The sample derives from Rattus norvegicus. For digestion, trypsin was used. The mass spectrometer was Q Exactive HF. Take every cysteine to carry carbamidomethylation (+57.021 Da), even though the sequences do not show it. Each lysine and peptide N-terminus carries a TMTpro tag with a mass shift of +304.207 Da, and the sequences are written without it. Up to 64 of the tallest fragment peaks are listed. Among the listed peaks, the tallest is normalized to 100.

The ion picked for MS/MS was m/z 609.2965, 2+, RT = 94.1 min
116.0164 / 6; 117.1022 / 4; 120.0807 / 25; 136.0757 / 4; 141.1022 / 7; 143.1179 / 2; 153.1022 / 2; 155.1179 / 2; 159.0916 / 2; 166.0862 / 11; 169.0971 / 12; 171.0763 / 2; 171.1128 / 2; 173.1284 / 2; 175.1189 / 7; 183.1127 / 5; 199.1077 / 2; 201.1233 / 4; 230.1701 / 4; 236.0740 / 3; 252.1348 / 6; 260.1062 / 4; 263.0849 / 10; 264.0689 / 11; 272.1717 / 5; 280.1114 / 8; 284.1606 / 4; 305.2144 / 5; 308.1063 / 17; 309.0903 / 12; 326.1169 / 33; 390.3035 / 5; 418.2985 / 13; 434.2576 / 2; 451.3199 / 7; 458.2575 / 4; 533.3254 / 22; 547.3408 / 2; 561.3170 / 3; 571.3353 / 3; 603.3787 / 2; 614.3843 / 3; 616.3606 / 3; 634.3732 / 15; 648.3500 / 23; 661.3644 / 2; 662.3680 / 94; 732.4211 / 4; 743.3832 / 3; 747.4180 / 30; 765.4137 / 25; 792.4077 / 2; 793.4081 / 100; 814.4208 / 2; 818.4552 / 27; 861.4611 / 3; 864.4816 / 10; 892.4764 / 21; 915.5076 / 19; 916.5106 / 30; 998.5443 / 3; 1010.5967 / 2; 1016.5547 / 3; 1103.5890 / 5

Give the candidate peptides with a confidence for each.
IDEMVCF (secure)

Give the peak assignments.
* 120.0807 = imm F
* 166.0862 = y1
* 260.1062 = int. VC
* 305.2144 = intact tag
* 308.1063 = y2-H2O
* 326.1169 = y2
* 390.3035 = a1
* 418.2985 = b1
* 533.3254 = b2
* 634.3732 = a3
* 662.3680 = b3
* 765.4137 = a4
* 793.4081 = b4
* 864.4816 = a5
* 892.4764 = b5

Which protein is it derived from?
ATPase family AAA domain-containing protein 3A (Atad3a, Q3KRE0), residues 466 to 472.